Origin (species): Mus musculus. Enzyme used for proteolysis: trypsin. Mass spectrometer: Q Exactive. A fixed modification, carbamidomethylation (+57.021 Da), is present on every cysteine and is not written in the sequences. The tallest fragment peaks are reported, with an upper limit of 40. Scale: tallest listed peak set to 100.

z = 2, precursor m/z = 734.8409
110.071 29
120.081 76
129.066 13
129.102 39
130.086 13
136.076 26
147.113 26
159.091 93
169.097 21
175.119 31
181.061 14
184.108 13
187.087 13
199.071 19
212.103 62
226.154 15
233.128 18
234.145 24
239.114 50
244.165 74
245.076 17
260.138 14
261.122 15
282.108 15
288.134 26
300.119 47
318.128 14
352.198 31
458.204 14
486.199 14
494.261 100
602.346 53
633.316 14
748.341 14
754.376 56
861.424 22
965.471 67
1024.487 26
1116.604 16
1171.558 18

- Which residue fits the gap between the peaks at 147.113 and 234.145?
  The gap comes to 87.032. The residue that fits is serine (S), residue mass 87.032.

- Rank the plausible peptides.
  - ESTWPNPYPYSK (very high)

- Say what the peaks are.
  * 129.102 = y(1)-H2O
* 130.086 = y(1)-NH3
* 136.076 = immonium Y
* 147.113 = y(1)
* 159.091 = immonium W
* 199.071 = b(2)-H2O
* 234.145 = y(2)
* 300.119 = b(3)-H2O
* 318.128 = b(3)
* 486.199 = b(4)-H2O
* 494.261 = y(4)
* 754.376 = y(6)
* 965.471 = y(8)

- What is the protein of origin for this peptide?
  NADPH-dependent 3-keto-steroid reductase Hsd3b5 (Hsd3b5, Q61694), residues 148 to 159.

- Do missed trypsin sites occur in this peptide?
  No, none.

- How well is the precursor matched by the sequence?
  Calc. m/z 734.8408, error +0.1 ppm.